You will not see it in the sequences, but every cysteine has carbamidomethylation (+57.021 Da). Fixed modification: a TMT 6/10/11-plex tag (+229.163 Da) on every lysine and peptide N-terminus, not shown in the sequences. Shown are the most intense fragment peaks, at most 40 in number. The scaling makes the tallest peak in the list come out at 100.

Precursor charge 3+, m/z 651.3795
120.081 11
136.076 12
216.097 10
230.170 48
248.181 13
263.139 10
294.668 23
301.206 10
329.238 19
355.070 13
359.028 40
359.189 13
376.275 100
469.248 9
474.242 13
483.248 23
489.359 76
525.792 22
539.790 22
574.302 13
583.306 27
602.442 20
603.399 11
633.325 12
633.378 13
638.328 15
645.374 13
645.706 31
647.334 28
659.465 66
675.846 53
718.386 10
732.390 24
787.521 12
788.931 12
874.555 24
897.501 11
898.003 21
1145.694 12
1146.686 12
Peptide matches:
- SRDEFTISQGLIK: 99%
Mods: only the fixed ones; Formula: C81[13C]8H148N20[15N]2O26; Calculated mass: 1951.1144 Da; Bonds covered: 9 of 12; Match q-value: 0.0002; Taxon: Oceanidesulfovibrio marinus; Neutral mass: 1951.117 Da; Order not shown by the fragments: S1-D3, F5-T6
Fragment assignments:
376.275: y1
489.359: y2
659.465: y4
675.846: b10++
230.170: tag ion
645.706: precursor-NH3+++
647.334: b9++
583.306: b8++
732.390: b11++
874.555: y6
483.248: b6++
294.668: b3++
539.790: b7++
602.442: y3
638.328: b9-H2O++
359.189: b4++
645.374: precursor-H2O+++
574.302: b8-H2O++
474.242: b6-H2O++
788.931: b12++
787.521: y5
120.081: Imm-F
216.097: int SQ

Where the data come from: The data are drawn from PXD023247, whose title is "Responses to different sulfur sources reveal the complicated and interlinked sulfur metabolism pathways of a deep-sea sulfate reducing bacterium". This sample is of Oceanidesulfovibrio marinus origin. Recorded for this sample: run type: fraction series; strain: CS1; material: cells. Proteolysis: trypsin. Fragmentation was carried out by HCD, with Q Exactive Plus as the instrument.